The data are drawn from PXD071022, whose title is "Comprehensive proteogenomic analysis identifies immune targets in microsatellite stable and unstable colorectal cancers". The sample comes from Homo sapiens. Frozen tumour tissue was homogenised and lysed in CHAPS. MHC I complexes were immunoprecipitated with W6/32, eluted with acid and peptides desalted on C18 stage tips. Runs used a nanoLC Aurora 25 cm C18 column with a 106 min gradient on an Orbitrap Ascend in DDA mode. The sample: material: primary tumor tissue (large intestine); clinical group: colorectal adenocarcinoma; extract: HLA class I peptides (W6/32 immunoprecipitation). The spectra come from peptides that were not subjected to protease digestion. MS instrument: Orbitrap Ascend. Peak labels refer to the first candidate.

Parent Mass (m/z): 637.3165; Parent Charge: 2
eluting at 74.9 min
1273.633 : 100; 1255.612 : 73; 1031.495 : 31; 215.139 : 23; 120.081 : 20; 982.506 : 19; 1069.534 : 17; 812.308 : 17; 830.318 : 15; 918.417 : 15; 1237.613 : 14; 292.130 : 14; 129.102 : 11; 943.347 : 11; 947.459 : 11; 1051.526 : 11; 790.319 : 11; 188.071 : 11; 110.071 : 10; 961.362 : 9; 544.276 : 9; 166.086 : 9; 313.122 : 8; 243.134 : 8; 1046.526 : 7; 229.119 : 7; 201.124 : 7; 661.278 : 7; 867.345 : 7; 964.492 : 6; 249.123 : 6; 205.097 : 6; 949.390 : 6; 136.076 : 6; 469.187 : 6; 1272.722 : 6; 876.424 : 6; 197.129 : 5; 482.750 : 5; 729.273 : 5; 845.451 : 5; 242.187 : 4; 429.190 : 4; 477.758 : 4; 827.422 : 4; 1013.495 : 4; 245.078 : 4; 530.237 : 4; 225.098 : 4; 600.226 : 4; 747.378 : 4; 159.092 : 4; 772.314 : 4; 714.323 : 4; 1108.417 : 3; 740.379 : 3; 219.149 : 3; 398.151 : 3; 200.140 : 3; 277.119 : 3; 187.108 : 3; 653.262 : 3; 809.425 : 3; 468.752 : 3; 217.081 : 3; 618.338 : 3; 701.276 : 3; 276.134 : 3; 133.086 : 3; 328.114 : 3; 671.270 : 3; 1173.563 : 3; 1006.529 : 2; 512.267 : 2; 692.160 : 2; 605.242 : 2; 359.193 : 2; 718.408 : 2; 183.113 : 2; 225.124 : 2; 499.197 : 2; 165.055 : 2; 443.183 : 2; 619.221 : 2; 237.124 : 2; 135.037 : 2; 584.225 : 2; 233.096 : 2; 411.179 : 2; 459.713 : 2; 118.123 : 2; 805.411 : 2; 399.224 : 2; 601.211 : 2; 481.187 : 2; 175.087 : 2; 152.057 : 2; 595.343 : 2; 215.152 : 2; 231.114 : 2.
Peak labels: y(1) +W 205.097; y(2) +S 292.130; y(3) +H 429.190; y(4) +T 530.237; y(5) +M 661.278; y(6) +E 790.319; y(7) +K 918.417; y(7)^2 459.713; y(8) +L 1031.495; b(2) +EI 243.134; b(7) 845.451; b(8) +H 982.506; b(9) +S 1069.534; y(3)-H2O 411.179; y(6)-H2O 772.314; y(8)-H2O 1013.495; b(2)-H2O 225.124; b(5)-H2O 595.343; b(8)-H2O 964.492; b(8)-H2O^2 482.750; b(9)-H2O 1051.526; a(2) 215.139; parent 1273.633; EMTH internal 499.197; immonium H 110.071; immonium W 159.092
Candidates:
1. EILKEMTHSW	99%
PTMs: none
Formula: C57H88N14O17S
Theoretical neutral mass: 1272.6173 Da
Bonds covered: 8 of 9
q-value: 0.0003
Observed mass: 1272.618 Da
Order not fixed by the main ion series: E1-I2
Probably mixed in: VEVAEESGRLW (2+), giving b(2) 229.119; b(4) 399.224; y(5) 618.338; y(6) 747.378; y(7) 876.424; y(8) 947.459; y(9) 1046.526